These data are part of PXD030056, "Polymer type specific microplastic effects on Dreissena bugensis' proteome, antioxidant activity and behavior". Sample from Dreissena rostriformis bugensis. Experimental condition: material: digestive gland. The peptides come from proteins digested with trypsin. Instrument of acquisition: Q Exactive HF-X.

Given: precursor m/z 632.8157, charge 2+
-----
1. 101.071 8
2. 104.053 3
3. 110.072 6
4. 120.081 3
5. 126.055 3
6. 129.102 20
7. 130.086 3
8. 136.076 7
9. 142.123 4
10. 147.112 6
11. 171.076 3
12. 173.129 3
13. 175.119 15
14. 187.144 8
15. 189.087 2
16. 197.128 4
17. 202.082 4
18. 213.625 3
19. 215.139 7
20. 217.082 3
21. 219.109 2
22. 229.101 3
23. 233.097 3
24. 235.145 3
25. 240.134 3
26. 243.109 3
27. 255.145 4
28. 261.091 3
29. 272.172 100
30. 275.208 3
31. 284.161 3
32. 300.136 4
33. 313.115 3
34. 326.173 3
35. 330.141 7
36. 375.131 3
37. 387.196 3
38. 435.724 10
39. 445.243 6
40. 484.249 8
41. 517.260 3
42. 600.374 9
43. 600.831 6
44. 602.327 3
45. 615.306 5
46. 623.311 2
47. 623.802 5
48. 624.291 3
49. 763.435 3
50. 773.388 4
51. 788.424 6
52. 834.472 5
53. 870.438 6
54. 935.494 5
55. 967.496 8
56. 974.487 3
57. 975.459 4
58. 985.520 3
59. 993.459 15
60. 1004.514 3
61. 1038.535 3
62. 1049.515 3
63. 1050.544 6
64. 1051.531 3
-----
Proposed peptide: SNQFSVSKDPR (confidence 99%)
Modified residues: none; Calculated mass: 1263.6208 Da; Intensity explained: 45%; Cleavages seen: 7 of 10; Source protein: Histidine kinase/HSP90-like ATPase domain-containing protein (DPMN_005153, A0A9D4MS56); Position in protein: 226-236; Observed mass: 1263.617 Da; Specificity: one end was not made by the enzyme; Order not shown by the fragments: S1-N2, S5-V6, S7-K8
Annotation: y2 = 272.172, b9 = 993.459, y1 = 175.119, Q immonium = 101.071, b3 = 330.141, y7 = 788.424, y8 = 935.494, y2-NH3 = 255.145, b2 = 202.082, b9-H2O = 975.459, y3 = 387.196, int(NQ) = 243.109, b3-NH3 = 313.115, y5 = 602.327, F immonium = 120.081